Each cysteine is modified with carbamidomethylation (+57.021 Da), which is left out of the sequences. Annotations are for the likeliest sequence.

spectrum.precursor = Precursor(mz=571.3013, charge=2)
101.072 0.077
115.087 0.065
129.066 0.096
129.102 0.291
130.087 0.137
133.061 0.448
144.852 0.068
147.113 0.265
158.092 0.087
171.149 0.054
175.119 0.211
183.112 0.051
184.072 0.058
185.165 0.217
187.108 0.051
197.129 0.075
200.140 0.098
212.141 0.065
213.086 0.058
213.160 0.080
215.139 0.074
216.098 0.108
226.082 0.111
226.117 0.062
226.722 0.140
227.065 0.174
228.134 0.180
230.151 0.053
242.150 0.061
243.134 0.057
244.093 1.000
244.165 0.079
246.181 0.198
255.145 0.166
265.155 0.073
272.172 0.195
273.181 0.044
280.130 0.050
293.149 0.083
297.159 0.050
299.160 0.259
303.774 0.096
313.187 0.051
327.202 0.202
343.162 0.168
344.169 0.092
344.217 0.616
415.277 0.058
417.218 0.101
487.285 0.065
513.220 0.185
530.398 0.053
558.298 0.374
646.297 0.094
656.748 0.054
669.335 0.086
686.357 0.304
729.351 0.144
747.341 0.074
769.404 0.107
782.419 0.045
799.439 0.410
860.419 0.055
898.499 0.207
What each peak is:
m/z 175.119: y1 +R
m/z 272.172: y2 +P
m/z 558.298: y5 +GTQ
m/z 686.357: y6 +Q
m/z 799.439: y7 +L
m/z 898.499: y8 +V
m/z 244.093: b2 +DQ
m/z 343.162: b3 +V
m/z 158.092: y1-NH3
m/z 255.145: y2-NH3
m/z 669.335: y6-NH3
m/z 782.419: y7-NH3
m/z 226.082: b2-H2O
m/z 227.065: b2-NH3
m/z 216.098: a2
m/z 101.072: Imm-Q
ID: DQVLQGTQPR
Confidence: 0.99
Monoisotopic mass: 1140.5887 Da
Error: -0.6 ppm
Bond coverage: 6 of 9
Source protein: RE74917p (tobi, Q9VBR6)
Taxon: Drosophila melanogaster
Neutral mass: 1140.588 Da
Order taken from the database: D1-Q2, G6-Q8

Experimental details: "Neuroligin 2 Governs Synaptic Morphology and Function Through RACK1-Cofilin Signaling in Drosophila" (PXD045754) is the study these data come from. The sample was obtained from Drosophila melanogaster. Experimental condition: extract: affinity pull-down. Peptides were generated by digestion with trypsin. MS2 spectra: HCD, acquired on Q Exactive.